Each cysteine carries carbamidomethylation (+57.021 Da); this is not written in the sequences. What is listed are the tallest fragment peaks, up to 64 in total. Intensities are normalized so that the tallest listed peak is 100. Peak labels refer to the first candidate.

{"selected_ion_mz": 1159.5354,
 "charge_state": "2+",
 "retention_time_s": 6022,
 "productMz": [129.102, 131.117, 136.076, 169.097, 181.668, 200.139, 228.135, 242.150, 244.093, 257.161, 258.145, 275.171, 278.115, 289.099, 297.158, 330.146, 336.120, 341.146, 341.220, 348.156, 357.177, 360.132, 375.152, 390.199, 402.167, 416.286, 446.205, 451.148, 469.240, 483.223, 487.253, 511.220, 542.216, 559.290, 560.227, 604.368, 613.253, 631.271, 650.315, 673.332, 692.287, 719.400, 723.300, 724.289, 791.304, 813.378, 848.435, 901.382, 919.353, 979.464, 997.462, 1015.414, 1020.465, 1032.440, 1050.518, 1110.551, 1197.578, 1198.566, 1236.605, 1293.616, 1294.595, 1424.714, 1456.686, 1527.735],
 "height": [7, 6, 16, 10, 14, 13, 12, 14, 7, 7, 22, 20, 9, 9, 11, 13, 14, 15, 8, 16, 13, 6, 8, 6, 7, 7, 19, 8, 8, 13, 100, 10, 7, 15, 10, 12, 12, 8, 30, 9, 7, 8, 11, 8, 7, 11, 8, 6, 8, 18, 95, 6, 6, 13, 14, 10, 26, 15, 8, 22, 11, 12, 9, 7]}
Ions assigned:
| m/z | ion |
|---|---|
| 416.286 | y4 |
| 604.368 | y6 +TS |
| 719.400 | y7 +D |
| 848.435 | y8 +E |
| 979.464 | y9 +M |
| 1050.518 | y10 +A |
| 1236.605 | y11 +W |
| 1293.616 | y12 +G |
| 1456.686 | y13 +Y |
| 1527.735 | y14 +A |
| 242.150 | b2 +IQ |
| 357.177 | b3 +D |
| 692.287 | b6 +YGD |
| 129.102 | y1-H2O |
| 560.227 | b5-NH3 |
| 136.076 | imm Y |
Peptide: IQDYGDVAYGWAMEDTSGIVK
Conf.: 99%
PTMs: none; Molecular formula: C103H152N24O35S; Error: -0.4 ppm; Cleavages seen: 13 of 20; Measured neutral mass: 2317.056 Da

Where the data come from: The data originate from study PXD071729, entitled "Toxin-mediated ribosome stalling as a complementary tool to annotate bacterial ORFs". The sample was prepared from Mycobacterium tuberculosis H37Rv. Proteins were proteolysed with trypsin. Data acquired on Orbitrap Eclipse.